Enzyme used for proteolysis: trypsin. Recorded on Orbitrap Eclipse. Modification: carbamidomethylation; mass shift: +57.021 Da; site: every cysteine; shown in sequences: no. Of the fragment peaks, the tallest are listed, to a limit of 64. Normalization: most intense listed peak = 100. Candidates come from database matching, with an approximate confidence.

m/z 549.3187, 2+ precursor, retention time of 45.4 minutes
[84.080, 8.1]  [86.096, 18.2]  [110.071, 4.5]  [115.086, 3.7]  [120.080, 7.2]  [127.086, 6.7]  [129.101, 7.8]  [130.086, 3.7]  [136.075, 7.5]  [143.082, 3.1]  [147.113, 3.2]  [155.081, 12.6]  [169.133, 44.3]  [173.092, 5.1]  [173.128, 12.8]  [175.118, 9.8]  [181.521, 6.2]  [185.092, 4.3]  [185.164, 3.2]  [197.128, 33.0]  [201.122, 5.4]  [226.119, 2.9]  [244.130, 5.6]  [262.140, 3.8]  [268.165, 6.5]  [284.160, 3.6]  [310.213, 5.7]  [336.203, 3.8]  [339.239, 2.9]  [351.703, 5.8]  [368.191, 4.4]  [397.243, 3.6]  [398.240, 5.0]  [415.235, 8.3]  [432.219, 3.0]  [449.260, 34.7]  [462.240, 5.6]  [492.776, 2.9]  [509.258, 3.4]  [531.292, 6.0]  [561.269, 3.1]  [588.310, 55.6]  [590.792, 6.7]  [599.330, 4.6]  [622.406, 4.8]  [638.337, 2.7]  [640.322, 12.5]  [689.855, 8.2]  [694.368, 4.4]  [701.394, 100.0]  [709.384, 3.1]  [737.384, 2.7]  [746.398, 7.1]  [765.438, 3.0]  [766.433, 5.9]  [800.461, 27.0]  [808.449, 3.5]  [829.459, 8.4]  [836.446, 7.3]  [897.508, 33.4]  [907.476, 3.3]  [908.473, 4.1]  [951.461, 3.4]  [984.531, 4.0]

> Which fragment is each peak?
m/z 175.118: y1 +R
m/z 432.219: y3 +QE
m/z 531.292: y4 +V
m/z 588.310: y5 +G
m/z 701.394: y6 +L
m/z 800.461: y7 +V
m/z 897.508: y8 +P
m/z 449.260: y8^2
m/z 984.531: y9 +S
m/z 492.776: y9^2
m/z 201.122: b2 +LS
m/z 397.243: b4 +PV
m/z 173.128: a2
m/z 169.133: internal PV-CO
m/z 185.092: internal SP
m/z 197.128: internal PV
m/z 284.160: internal SPV
m/z 310.213: internal PVL
m/z 398.240: internal LGVQ
m/z 86.096: immonium L/I

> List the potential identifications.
{"LSPVLGVQER": "very strong, 99%"}

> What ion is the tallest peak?
The signal at m/z 701.394 is annotated y6: the last 6 residues (LGVQER), charge 1+.

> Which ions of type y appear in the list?
y1, y3, y4, y5, y6, y7, y8 and y9.